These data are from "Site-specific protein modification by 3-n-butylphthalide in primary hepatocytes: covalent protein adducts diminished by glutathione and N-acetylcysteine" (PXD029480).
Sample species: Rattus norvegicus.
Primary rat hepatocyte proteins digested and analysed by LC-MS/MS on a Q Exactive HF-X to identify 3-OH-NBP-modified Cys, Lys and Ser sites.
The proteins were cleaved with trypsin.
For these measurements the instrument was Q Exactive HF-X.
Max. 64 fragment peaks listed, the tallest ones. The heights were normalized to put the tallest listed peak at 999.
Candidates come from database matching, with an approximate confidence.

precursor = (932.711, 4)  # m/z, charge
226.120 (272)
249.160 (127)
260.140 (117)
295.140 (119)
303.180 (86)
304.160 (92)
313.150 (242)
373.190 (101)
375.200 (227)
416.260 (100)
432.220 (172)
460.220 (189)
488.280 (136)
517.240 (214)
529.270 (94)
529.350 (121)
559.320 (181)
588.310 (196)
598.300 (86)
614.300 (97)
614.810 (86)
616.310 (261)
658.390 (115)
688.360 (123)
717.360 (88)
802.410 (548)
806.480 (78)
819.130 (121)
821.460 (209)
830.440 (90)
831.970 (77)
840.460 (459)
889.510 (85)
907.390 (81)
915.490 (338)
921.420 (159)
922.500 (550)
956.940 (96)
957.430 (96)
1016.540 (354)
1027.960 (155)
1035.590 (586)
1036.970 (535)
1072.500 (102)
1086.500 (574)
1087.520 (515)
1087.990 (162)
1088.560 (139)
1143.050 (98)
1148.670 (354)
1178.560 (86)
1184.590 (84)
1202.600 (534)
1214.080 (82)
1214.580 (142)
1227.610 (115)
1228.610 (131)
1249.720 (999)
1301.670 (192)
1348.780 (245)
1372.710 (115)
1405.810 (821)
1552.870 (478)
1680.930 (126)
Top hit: MKPEFESAAEVLHGDAESSGVLAAVDATINEALAER
Conf.: fairly high, 90%
Formula: C159H255N43O58S | Calculated mass: 3726.8047 Da | Explained intensity: 34% | Taxon: Rattus norvegicus | Order not shown by the fragments: M1-K2, P3-E17, S18-G20, D26-A27, E35-R36
Peak assignments: 1086.500: b21++ | 802.410: y7 | 1036.970: b20++ | 1202.600: y11 | 1016.540: y9 | 915.490: y8 | 375.200: y3 | 1301.670: y12 | 559.320: y5 | 921.420: b17++ | 1027.960: b20-H2O++ | 1214.580: b24++ isotope | 488.280: y4 | 688.360: y6 | 260.140: b2 | 1372.710: y13 | 1143.050: b22++ | 304.160: y2 | 1178.560: b23++ | 1184.590: y11-H2O | 1214.080: b24++